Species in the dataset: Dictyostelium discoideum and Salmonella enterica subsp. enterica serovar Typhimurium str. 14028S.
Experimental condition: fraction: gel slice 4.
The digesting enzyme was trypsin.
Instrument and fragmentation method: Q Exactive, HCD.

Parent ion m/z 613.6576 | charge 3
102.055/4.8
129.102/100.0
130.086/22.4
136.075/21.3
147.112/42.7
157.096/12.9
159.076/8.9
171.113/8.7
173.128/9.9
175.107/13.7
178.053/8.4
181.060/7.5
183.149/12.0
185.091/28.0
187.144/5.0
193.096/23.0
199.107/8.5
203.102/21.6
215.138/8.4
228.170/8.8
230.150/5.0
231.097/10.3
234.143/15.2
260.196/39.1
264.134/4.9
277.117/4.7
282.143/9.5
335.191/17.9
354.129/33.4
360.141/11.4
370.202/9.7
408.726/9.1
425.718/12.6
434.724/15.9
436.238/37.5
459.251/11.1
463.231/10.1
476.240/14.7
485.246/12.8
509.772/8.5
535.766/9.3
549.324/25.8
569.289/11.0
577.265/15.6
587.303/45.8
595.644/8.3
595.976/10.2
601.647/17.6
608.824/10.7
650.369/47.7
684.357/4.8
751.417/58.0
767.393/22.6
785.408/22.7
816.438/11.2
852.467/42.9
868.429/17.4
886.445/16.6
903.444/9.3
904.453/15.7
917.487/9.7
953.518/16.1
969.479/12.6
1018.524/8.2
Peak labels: 102.055 -> immonium E | 129.102 -> y1-H2O | 130.086 -> y1-NH3 | 147.112 -> y1 | 171.113 -> internal-PT-CO | 175.107 -> internal-TT-CO | 185.091 -> internal-TT-H2O | 187.144 -> internal-TI-CO | 199.107 -> internal-PT | 203.102 -> internal-TT | 215.138 -> internal-TI | 228.170 -> b2 | 231.097 -> internal-TE | 234.143 -> y2 | 335.191 -> y3 | 360.141 -> internal-TEE | 434.724 -> b8-H2O²⁺ | 436.238 -> y4 | 485.246 -> b9-H2O²⁺ | 535.766 -> b10-H2O²⁺ | 549.324 -> y5 | 569.289 -> b5-H2O | 587.303 -> b5 | 650.369 -> y6 | 684.357 -> b6 | 751.417 -> y7 | 767.393 -> b7-H2O | 785.408 -> b7 | 852.467 -> y8 | 868.429 -> b8-H2O | 886.445 -> b8 | 953.518 -> y9 | 969.479 -> b9-H2O
Best match: KVTEEPTTTTTTITTSK
Estimated confidence: very high, 99%
Modified residues: none
Mass error: -0.6 ppm
Bond coverage: 13 of 16
Protein match: Pumilio RNA-binding region-containing protein (DDB_G0288551, Q54IS5)
Position in protein: 639-655
Neutral mass: 1837.951 Da
Stretches of unproven order: K1-V2, T3-E5